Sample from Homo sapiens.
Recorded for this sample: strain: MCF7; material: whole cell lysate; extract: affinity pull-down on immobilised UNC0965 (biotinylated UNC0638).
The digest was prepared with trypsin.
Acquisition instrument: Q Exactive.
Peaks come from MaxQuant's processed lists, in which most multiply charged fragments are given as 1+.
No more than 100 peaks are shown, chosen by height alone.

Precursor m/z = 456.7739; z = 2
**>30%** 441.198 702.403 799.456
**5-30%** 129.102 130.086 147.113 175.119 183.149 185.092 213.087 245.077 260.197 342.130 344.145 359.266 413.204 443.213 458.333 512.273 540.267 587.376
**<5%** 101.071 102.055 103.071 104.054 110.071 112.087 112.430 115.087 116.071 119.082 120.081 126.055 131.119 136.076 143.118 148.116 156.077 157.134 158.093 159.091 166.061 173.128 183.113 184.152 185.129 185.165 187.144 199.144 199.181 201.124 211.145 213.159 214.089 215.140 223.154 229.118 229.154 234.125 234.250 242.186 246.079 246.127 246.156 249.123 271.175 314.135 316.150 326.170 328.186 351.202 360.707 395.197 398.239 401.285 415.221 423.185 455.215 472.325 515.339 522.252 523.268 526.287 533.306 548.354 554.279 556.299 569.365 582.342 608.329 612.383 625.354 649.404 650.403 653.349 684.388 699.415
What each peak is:
147.113 y(1)
260.197 y(2)
359.266 y(3)
587.376 y(5)
702.403 y(6)
799.456 y(7)
211.145 b(2)
326.170 b(3)
554.279 b(5)
653.349 b(6)
129.102 y(1)-H2O
130.086 y(1)-NH3
242.186 y(2)-H2O
569.365 y(5)-H2O
684.388 y(6)-H2O
183.149 a(2)
526.287 a(5)
625.354 a(6)
185.092 int(PD-CO)
185.165 int(VL-CO)
199.144 int(VV)
201.124 int(EV-CO)
213.087 int(PD)
213.159 int(VL)
229.118 int(EV)
245.077 int(DE)
328.186 int(EVV)
342.130 int(PDE)
344.145 int(DEV)
441.198 int(PDEV)
443.213 int(DEVV)
540.267 int(PDEVV)
102.055 Imm-E
148.116 y(1) M+1
184.152 a(2) M+1
214.089 int(PD) M+1
246.079 int(DE) M+1
Suggested sequence: LPDEVVLK 99%
Modified residues: none; Formula: C42H73N9O13; Monoisotopic mass: 911.5328 Da; Precursor mass error: +0.5 ppm; Explained intensity: 82%; Cleavages seen: 6 of 7; Protein match: F-box only protein 11 (FBXO11, Q86XK2); Residues: 159-166; Organism: Homo sapiens; Measured neutral mass: 911.533 Da